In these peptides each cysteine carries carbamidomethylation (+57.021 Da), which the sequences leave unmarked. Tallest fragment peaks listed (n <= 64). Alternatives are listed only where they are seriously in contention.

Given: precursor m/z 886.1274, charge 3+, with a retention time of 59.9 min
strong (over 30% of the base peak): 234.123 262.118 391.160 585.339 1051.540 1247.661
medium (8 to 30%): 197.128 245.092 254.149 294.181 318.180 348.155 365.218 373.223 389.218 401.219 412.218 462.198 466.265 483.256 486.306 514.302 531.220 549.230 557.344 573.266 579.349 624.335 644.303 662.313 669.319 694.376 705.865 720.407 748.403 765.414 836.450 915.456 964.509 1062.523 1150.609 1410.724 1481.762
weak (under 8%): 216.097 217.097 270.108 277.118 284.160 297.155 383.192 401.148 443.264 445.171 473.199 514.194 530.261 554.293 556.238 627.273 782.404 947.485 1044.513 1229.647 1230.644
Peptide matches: {"NFEASIPVGFLAYPVSQAADITAFK": 0.99}
Elemental formula: C125H186N28O36; Error: +0.7 ppm; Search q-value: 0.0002; Precursor neutral mass: 2655.360 Da
Fragment ions:
197.128  internal PV
216.097  internal SQ
234.123  a2
245.092  b2-NH3
254.149  internal PVG
262.118  b2
277.118  internal FE
284.160  internal PVS
294.181  y2
318.180  internal GFL
348.155  internal FEA
365.218  y3
389.218  internal GFLA
391.160  b3
401.219  internal PVGF
412.218  internal PVSQ
445.171  b4-NH3
462.198  b4
466.265  y4
483.256  internal PVSQA
514.302  internal PVGFL
531.220  b5-H2O
549.230  b5
554.293  internal PVSQAA
579.349  y5
585.339  internal PVGFLA
624.335  y12++
644.303  b6-H2O
662.313  b6
694.376  y6
705.865  y13++
765.414  y7
836.450  y8
915.456  b9
947.485  y9-NH3
964.509  y9
1044.513  b10-H2O
1051.540  y10
1062.523  b10
1150.609  y11
1229.647  y12-H2O
1230.644  y12-NH3
1247.661  y12
1410.724  y13
1481.762  y14

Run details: The digesting enzyme was trypsin. Instrument = Q Exactive; fragmentation = HCD.